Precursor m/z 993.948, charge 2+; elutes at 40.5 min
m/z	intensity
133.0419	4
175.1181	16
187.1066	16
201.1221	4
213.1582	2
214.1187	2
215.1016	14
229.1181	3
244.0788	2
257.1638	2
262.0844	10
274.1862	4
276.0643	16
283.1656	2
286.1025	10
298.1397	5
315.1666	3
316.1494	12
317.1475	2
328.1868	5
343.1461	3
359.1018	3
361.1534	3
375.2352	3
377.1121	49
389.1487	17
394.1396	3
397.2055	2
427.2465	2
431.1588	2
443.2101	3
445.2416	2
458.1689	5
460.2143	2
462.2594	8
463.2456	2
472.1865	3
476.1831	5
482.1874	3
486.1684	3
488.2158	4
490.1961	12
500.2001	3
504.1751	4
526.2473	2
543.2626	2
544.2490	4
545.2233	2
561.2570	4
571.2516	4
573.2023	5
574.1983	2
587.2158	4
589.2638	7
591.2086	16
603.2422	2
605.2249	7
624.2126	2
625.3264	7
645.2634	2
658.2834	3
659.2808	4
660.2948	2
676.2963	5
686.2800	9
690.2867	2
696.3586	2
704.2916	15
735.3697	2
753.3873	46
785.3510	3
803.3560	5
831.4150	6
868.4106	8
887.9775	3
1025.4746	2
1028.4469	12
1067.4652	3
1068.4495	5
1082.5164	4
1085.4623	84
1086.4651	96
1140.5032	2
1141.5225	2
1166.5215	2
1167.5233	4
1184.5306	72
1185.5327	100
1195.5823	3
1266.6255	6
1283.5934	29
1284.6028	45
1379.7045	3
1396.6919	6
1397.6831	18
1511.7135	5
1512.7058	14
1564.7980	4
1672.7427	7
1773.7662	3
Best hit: DVTC(+57.02)DLVVGC(+57.02)DGAYSTVR (confidence 99%)
Theoretical neutral mass: 1985.8823 Da | Intensity explained: 76% | Cleavages seen: 16 of 17 | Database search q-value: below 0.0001 | Organism: Mus musculus | Neutral mass: 1985.881 Da | Stretches of unproven order: D1-V2
Peak identities: 175.1181 [y1], 274.1862 [y2], 375.2352 [y3], 462.2594 [y4], 625.3264 [y5], 696.3586 [y6], 753.3873 [y7], 868.4106 [y8], 1028.4469 [y9], 1085.4623 [y10], 1184.5306 [y11], 1283.5934 [y12], 1396.6919 [y13], 1511.7135 [y14], 215.1016 [b2], 316.1494 [b3], 476.1831 [b4], 591.2086 [b5], 704.2916 [b6], 803.3560 [b7], 257.1638 [y2-17], 445.2416 [y4-17], 735.3697 [y7-18], 1067.4652 [y10-18], 1068.4495 [y10-17], 1166.5215 [y11-18], 1167.5233 [y11-17], 298.1397 [b3-18], 458.1689 [b4-18], 573.2023 [b5-18], 686.2800 [b6-18], 785.3510 [b7-18], 187.1066 [a2], 676.2963 [a6], 201.1221 [VT internal], 213.1582 [LV internal], 229.1181 [DL internal], 262.0844 [TC(+57.02) internal], 276.0643 [C(+57.02)D internal], 328.1868 [DLV internal], 359.1018 [TC(+57.02)D-18 internal], 361.1534 [VTC(+57.02) internal], 377.1121 [TC(+57.02)D internal], 389.1487 [C(+57.02)DL internal], 488.2158 [C(+57.02)DLV internal], 490.1961 [TC(+57.02)DL internal], 133.0419 [C(cam) immonium], 1086.4651 [y10 isotope], 1185.5327 [y11 isotope]

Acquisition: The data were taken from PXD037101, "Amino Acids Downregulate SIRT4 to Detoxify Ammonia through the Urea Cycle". The sample under study is from Mus musculus. Conditions of this sample: material: liver; extract: carbamyl-lysine peptide immunoenrichment. Proteolytic enzyme: trypsin. MS instrument: Orbitrap Fusion Lumos | fragmentation: HCD.